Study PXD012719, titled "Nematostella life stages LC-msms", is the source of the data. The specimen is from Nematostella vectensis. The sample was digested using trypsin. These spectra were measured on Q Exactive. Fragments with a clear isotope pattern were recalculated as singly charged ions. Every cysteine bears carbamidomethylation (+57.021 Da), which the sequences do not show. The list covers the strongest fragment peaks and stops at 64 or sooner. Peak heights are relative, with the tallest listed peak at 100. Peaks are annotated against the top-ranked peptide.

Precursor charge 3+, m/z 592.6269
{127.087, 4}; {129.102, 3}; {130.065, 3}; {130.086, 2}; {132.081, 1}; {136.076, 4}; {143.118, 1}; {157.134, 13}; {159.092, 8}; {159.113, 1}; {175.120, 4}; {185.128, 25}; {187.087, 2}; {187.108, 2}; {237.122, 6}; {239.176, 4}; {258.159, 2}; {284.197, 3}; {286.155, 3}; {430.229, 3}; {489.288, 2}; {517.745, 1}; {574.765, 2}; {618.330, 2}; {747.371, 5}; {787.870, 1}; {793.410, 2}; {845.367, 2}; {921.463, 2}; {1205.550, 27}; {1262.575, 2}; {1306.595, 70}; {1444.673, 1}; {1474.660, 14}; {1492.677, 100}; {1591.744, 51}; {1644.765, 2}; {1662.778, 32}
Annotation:
175.120 → y1
489.288 → y4
618.330 → y5
747.371 → y6
517.745 → y9²⁺
574.765 → y10²⁺
1205.550 → y11
1306.595 → y12
1492.677 → y13
1591.744 → y14
1662.778 → y15
185.128 → b2
284.197 → b3
845.367 → y7-NH3
1474.660 → y13-H2O
787.870 → y14-NH3²⁺
1644.765 → y15-H2O
157.134 → a2
258.159 → internal VW-CO
286.155 → internal VW
159.092 → immonium W
Rank 1: IAVWTGNATDEEGTRR (high, 99%)
Modifications: none; Calculated monoisotopic mass: 1774.8598 Da; Precursor error: -0.5 ppm; Explained intensity: 90%; Bonds covered: 11 of 15; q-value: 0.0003